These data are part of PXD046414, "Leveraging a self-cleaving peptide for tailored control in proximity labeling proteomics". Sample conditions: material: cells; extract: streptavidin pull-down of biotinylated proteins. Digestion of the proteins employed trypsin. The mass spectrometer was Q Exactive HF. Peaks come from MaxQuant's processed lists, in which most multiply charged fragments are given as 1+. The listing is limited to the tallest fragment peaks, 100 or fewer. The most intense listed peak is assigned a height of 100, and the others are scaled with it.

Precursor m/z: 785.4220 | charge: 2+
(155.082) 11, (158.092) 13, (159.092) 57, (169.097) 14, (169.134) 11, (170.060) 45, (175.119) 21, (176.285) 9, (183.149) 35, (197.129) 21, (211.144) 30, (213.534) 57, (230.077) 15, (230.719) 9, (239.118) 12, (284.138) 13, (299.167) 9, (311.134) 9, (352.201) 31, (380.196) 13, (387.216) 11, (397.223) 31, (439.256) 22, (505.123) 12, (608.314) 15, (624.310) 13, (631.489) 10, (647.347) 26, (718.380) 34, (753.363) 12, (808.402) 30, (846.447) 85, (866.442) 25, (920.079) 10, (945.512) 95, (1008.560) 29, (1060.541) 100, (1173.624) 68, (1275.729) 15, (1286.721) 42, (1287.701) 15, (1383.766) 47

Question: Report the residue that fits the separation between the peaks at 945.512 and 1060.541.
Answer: A difference of 115.029 is observed; it matches aspartate (D), residue mass 115.027.

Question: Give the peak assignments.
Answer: 175.12 y1, 647.35 y6, 718.38 y7, 846.45 y8, 945.51 y9, 1060.54 y10, 1173.62 y11, 1286.72 y12, 1383.77 y13, 284.14 b2, 397.22 b3, 158.09 y1-NH3, 183.15 internal PL-CO, 211.14 internal PL, 439.26 internal PLLD, 159.09 Imm-W

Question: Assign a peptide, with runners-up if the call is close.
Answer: WPLLDVQAGSLQSR
Certainty: 99%
Other possibilities: nothing close

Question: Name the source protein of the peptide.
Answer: Transcription factor 7-like 2 (TCF7L2, Q9NQB0), residues 156 to 169.

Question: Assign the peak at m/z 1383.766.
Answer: m/z 1383.766, ion y13, the last 13 residues (PLLDVQAGSLQSR), charge 1+.